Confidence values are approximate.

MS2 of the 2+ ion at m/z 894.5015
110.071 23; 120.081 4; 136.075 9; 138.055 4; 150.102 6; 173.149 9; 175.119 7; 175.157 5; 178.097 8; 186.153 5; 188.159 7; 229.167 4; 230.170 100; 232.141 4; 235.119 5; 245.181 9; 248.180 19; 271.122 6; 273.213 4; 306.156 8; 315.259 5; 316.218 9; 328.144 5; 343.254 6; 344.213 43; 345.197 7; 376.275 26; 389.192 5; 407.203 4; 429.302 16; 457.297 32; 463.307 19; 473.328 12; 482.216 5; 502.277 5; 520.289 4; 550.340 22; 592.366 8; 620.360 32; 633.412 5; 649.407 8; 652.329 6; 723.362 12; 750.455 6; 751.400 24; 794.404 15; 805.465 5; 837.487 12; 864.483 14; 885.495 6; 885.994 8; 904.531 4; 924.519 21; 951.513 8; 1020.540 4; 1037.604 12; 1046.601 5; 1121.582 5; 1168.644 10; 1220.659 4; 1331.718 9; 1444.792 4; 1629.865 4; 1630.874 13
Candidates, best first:
1) (tmt)-NLYMLSSTVSSK(tmt) | near certain, 99%
PTMs: a TMT 6/10/11-plex tag on the N-terminus and a TMT 6/10/11-plex tag on K12; Molecular formula: C73[13C]8H136N16[15N]2O24S; Mass error: -1.1 ppm; Explained intensity: 64%; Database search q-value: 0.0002; From protein: Phosphoglucomutase 2 (PGM2, I3JQW5); Precursor neutral mass: 1786.988 Da; Order not shown by the fragments: none
Ion assignments: 376.275 = y(1); 463.307 = y(2); 550.340 = y(3); 649.407 = y(4); 750.455 = y(5); 837.487 = y(6); 924.519 = y(7); 1037.604 = y(8); 1168.644 = y(9); 1331.718 = y(10); 1444.792 = y(11); 344.213 = b(1); 457.297 = b(2); 620.360 = b(3); 751.400 = b(4); 864.483 = b(5); 951.513 = b(6); 1020.540 = b(7)-H2O; 1121.582 = b(8)-H2O; 1220.659 = b(9)-H2O; 316.218 = a(1); 429.302 = a(2); 592.366 = a(3); 885.495 = parent-H2O^2+; 885.994 = parent-NH3^2+; 136.075 = immonium Y; 230.170 = tag ion

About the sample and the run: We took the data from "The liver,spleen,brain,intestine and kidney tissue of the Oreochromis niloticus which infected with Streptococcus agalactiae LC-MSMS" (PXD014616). Biological source: Oreochromis niloticus niloticus. Recorded for this sample: fraction: 10. Protease for the digest: trypsin. Fragment spectra were generated by HCD and measured on Q Exactive.